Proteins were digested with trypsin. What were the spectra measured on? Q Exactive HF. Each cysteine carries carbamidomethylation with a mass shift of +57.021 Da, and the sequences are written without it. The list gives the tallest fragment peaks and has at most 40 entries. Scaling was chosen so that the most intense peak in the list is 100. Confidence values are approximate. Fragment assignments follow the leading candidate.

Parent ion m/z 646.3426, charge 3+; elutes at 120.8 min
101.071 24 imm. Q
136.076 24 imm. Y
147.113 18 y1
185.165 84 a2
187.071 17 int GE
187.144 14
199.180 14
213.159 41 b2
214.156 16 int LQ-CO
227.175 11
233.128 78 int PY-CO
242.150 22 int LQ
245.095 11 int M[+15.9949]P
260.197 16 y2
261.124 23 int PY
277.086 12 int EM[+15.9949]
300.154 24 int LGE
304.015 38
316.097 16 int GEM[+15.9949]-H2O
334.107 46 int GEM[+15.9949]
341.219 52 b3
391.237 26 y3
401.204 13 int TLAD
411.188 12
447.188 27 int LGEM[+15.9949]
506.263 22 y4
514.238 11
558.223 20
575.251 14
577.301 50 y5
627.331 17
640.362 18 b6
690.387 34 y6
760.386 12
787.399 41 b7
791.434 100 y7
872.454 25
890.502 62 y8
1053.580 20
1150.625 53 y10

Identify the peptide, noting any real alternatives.
1. VLQLGEM[+15.9949]PYVTLADMLK (99%)

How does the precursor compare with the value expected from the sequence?
Against the calculated m/z of 646.3423, the error is +0.5 ppm.